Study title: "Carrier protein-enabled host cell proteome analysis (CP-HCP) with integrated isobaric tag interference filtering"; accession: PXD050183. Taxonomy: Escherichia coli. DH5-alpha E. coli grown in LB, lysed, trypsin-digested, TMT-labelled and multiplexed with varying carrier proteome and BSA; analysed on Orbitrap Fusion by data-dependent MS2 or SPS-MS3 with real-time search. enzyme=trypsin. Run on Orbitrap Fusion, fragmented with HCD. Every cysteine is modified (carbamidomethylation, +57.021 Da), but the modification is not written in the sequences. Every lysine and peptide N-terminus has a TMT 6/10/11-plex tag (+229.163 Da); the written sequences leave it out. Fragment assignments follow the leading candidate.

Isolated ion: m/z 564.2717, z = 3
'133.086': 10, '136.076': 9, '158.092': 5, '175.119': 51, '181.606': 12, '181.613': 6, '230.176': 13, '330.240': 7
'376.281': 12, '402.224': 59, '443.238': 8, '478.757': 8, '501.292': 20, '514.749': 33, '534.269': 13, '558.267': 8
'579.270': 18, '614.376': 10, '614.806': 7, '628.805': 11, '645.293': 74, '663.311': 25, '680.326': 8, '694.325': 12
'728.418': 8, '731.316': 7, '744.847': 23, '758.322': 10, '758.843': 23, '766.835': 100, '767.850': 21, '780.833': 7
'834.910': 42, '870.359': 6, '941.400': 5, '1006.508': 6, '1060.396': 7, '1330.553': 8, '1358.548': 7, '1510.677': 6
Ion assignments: 175.119 [y1 +R], 534.269 [y4 +VME], 663.311 [y5 +E], 645.293 [y10++], 402.224 [b2 +GD], 501.292 [b3 +V], 614.376 [b4 +L], 728.418 [b5 +N], 158.092 [y1-NH3], 1060.396 [y8-NH3], 558.267 [prec-H2O+++], 136.076 [imm Y]
Call: GDVLNYDEVMER with a sodium ion in place of a proton (+21.982 Da) (unlocalised)
Confidence: strong